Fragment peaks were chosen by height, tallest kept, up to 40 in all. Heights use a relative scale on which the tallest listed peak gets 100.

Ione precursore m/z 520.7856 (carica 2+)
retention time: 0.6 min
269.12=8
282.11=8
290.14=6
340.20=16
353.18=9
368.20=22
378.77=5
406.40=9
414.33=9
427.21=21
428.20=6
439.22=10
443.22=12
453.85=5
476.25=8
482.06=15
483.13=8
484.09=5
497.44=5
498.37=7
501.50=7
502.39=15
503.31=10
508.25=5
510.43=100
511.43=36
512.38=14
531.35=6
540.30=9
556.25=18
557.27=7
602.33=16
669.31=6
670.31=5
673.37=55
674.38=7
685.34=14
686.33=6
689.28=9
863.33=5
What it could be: {"[+26.0157]-AGNVAADGVIK": "toss-up, 40%"}
Neutral mass: 1039.557 Da
Labelled peaks: 531.35 = y5 | 602.33 = y6 | 673.37 = y7 | 269.12 = b3 | 368.20 = b4 | 439.22 = b5 | 510.43 = b6 | 340.20 = a4 | 511.43 = b6 isotope | 674.38 = y7 isotope

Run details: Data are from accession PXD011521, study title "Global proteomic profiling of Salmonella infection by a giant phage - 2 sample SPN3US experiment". The proteins were cleaved with trypsin. Instrument | LTQ Orbitrap Velos. MS2 resolution: low (0.5 m/z tolerance).